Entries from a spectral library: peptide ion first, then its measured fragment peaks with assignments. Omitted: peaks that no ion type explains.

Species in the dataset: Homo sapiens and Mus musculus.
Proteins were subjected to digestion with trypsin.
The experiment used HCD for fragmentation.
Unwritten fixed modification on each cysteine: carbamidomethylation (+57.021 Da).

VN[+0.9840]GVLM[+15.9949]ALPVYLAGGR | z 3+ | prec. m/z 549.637
104.054 8 Imm-M
136.076 100 Imm-Y
157.134 11 int. AL-CO
158.093 9 y1-NH3
169.134 40 int. PV-CO
175.119 25 y1
185.128 8 int. AL
185.166 11 int. VL-CO
187.108 7 a2
197.128 23 int. PV
213.161 11 int. VL
249.160 16 int. YL-CO
277.155 7 int. YL
289.162 35 y3
343.171 7 y4-NH3
360.199 86 y4
473.282 45 y5
484.278 7 b5
631.313 11 b6
636.346 61 y6
702.348 27 b7
735.418 10 y7
815.434 29 b8
832.468 57 y8
1011.564 14 b10
Match confidence: 95%